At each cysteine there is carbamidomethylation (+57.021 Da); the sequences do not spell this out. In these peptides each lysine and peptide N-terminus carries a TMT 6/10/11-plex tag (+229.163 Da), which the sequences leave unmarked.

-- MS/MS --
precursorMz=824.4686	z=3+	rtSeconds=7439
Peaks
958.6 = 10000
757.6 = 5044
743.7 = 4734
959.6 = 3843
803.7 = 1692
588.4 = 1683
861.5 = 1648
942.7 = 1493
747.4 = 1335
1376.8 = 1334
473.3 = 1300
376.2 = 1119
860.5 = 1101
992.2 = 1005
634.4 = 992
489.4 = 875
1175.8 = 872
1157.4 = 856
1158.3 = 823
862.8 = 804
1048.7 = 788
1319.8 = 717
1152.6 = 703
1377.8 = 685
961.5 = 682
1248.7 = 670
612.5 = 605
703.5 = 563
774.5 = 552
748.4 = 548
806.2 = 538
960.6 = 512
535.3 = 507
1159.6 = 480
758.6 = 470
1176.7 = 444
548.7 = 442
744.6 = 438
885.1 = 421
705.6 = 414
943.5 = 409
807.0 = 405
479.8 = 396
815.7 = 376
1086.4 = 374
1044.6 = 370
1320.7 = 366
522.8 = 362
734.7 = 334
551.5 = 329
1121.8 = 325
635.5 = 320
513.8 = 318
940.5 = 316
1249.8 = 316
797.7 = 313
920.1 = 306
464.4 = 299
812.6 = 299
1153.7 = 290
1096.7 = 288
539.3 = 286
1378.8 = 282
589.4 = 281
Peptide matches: {"AYAVILTTGEAGHPSADVLK": "99%"}
Monoisotopic mass: 2470.3837 Da
Precursor mass error: +0.1 ppm
Explained intensity: 69%
Source protein: Receptor-type tyrosine-protein phosphatase eta (PTPRJ, Q12913)
Protein's organism: Homo sapiens
Fragment annotation:
376.2 → y1
464.4 → b2
479.8 → y7^2
489.4 → y2
535.3 → b3
588.4 → y3
589.4 → y3 isotope
612.5 → y10^2
634.4 → b4
635.5 → b4 isotope
703.5 → y4
705.6 → y12^2
747.4 → b5
757.6 → b13^2
774.5 → y5
860.5 → b6
861.5 → y6
862.8 → y15^2
885.1 → b16^2
940.5 → y7-H2O
942.7 → b17^2
958.6 → y7
959.6 → y7 isotope
961.5 → b7
992.2 → b18^2
1044.6 → b8-H2O
1048.7 → b19^2
1152.6 → y9
1153.7 → y9 isotope
1248.7 → b10
1249.8 → b10 isotope
1319.8 → b11
1320.7 → b11 isotope
1376.8 → b12
1377.8 → b12 isotope

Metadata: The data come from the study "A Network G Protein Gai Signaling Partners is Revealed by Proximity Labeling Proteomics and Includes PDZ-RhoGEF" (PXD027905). Sample origin: Homo sapiens. For digestion, trypsin was used. The measurements used Orbitrap Fusion as the mass spectrometer and CID for fragmentation. Expect fragment mass errors of up to 0.5 m/z.